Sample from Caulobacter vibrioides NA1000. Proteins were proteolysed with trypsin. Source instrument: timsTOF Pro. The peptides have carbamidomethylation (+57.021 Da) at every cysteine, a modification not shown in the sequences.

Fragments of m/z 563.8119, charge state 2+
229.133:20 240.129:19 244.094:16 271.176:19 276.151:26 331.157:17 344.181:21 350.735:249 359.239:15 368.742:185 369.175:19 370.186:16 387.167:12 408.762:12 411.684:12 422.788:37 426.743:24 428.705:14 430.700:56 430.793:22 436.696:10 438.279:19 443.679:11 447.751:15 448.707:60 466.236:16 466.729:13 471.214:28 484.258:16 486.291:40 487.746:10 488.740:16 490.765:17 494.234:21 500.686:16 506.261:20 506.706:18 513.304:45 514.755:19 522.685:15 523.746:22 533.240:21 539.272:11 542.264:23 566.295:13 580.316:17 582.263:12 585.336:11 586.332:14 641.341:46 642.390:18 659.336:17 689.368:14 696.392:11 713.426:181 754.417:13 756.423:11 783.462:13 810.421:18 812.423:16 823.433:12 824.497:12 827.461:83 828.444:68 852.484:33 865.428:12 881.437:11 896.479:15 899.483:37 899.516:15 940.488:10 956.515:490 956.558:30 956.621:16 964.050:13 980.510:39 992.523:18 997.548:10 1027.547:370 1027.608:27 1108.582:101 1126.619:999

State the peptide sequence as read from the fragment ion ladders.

Neutral precursor mass: 1125.609 Da, from m/z 563.8119 at charge 2+.

y series, C-terminal residue first, counted from water plus a proton (19.018):
y2 276.151: +257.133 = possibly A + W, or E + K, or R + T
y4 486.291: +210.140 = possibly L/I + P
y5 642.390: +156.099 = R
y6 713.426: +71.036 = A
y7 828.444: +115.018 = D
y8 899.483: +71.039 = A
y9 956.515: +57.032 = G
y10 1027.547: +71.032 = A
Delta mass, final y ion to intact peptide (MH+): 99.07 = V

We read the b series from the N-terminus, starting from a proton (1.007):
b? 641.341: +640.334 = residues not identified by this step
b? 980.510: +339.169 = residues not identified by this step
Subtract the last b ion from the whole peptide (MH+, less water): 128.10 = K

From b 980.510, y 276.151 and the neutral mass: 129.04 = E

Sequence with mass gaps: VAGADAR[210.140 Da]EK.

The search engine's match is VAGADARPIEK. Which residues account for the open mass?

PI weighs 210.137, for the gap of 210.140.
Calculated mass 1125.614 Da; observed 1125.609 Da.

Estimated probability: 99%
Assignments: 276.151 (y2); 486.291 (y4); 642.390 (y5); 713.426 (y6); 828.444 (y7); 899.483 (y8); 956.515 (y9); 1027.547 (y10); 641.341 (b7); 980.510 (b10); 490.765 (b10²⁺); 696.392 (y6-NH3); 1126.619 (precursor); 438.279 (internal ARPI)